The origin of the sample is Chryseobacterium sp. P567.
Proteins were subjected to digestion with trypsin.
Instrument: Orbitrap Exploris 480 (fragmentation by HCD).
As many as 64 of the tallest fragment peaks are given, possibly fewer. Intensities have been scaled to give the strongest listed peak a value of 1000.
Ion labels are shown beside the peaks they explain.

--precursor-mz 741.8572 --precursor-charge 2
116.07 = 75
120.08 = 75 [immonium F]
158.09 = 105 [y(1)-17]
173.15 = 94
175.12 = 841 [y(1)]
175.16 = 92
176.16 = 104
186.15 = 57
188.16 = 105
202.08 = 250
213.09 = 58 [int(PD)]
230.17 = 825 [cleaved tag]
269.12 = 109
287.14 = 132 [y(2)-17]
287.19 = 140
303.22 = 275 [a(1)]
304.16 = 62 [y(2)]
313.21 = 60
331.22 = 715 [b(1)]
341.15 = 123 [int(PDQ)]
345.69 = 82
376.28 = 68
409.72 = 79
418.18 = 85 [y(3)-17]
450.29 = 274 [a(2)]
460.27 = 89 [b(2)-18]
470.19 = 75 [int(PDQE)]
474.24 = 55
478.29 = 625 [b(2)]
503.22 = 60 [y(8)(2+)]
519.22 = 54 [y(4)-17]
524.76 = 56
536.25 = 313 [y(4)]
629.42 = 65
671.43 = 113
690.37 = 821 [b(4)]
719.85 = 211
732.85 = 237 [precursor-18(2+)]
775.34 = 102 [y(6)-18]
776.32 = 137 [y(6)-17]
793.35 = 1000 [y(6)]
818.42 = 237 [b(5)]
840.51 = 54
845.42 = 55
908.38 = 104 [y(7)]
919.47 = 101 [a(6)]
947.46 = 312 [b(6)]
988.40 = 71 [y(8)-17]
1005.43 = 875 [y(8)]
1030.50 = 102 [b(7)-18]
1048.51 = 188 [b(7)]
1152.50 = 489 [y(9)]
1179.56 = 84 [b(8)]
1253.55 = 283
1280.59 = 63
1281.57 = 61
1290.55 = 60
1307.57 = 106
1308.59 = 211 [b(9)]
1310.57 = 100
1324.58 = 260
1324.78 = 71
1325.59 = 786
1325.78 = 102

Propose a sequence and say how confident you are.
(+229.16)-TFPDQETMER
Assignment confidence: 0.99

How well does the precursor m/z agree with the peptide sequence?
The error is -1.7 ppm relative to the theoretical m/z of 741.8584.

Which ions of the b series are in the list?
b1, b2, b4, b5, b6, b7, b8 and b9.

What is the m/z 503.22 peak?
m/z 503.22 is identified as y(8)(2+), representing the last 8 residues (PDQETMER), charge 2+.